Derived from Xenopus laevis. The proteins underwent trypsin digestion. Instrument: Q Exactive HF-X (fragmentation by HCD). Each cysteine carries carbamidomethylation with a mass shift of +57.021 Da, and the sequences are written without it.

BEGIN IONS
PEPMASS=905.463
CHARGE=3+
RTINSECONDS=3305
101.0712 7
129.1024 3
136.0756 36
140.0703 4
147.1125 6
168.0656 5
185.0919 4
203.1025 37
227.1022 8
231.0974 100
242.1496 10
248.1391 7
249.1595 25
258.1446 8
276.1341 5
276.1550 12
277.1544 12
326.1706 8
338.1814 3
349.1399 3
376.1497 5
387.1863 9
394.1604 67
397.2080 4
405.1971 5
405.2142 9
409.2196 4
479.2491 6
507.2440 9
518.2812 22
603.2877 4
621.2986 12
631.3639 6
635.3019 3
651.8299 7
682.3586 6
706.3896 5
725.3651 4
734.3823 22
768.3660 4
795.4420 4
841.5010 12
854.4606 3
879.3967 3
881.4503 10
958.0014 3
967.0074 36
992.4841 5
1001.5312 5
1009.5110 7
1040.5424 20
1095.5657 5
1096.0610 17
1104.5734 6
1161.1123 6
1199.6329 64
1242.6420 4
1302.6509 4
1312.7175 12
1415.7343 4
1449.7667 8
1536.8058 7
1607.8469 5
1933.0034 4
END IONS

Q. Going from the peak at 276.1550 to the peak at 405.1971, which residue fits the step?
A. Difference 129.0421, in line with glutamate (E) (residue mass 129.0426).

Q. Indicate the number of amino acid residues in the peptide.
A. A total of 23 residues.

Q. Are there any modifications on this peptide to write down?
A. No, nothing to report.

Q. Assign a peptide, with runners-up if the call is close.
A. TEYIQFPEVASHLPTCPLIIEEK, 0.99

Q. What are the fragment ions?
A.
ion	m/z
Q immonium	101.0712
y1-H2O	129.1024
Y immonium	136.0756
y1	147.1125
y3++	203.1025
internal-PE	227.1022
b2	231.0974
internal-IQ	242.1496
internal-QF-CO	248.1391
internal-YI-CO	249.1595
y2-H2O	258.1446
internal-QF	276.1341
y2	276.1550
internal-YI	277.1544
internal-PEV	326.1706
internal-SHL	338.1814
b3-H2O	376.1497
y3-H2O	387.1863
b3	394.1604
internal-PEVA	397.2080
y3	405.1971
internal-YIQ	405.2142
internal-ASHL	409.2196
a4	479.2491
b4	507.2440
y4	518.2812
internal-PEVASH	621.2986
y5	631.3639
b5	635.3019
internal-PTCPLI	682.3586
y7	841.5010
y17-H2O++	958.0014
y17++	967.0074
y8	1001.5312
y18++	1040.5424
y19-H2O++	1095.5657
y19-NH3++	1096.0610
y19++	1104.5734
y20++	1161.1123
y10	1199.6329
y21++	1242.6420
y11	1312.7175
y12	1449.7667
y13	1536.8058
y14	1607.8469
y17	1933.0034

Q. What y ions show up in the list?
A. y1, y2, y3, y4, y5, y7, y8, y10, y11, y12, y13, y14, y17, y18, y19, y20 and y21.

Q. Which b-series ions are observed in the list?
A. b2, b3, b4 and b5.